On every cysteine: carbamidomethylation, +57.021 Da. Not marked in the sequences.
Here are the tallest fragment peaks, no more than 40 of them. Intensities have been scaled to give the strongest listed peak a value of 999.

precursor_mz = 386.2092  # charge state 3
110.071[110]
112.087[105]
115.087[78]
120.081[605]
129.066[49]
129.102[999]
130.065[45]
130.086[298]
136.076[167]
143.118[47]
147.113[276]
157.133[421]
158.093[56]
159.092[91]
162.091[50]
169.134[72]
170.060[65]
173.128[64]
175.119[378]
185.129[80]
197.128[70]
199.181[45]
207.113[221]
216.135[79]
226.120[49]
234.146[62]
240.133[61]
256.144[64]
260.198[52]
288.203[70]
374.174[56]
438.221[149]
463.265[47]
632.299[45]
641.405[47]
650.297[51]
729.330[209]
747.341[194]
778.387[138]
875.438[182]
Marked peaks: [(147.113, "y1"), (778.387, "y6"), (875.438, "y7"), (438.221, "y7(2+)"), (185.129, "b2"), (129.102, "y1-H2O"), (130.086, "y1-NH3"), (157.133, "a2"), (729.330, "int. PWRSSD"), (112.087, "immonium R-NH3"), (159.092, "immonium W")]
Top candidate: ALPPWRSSDK, probability 90%
Calculated mass: 1155.6037 Da
Precursor mass error: +1.8 ppm
Explained intensity: 50%
Bond coverage: 4 of 9
Neutral mass: 1155.606 Da

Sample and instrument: The fragmentation method was HCD. The sample consists of synthetic peptides.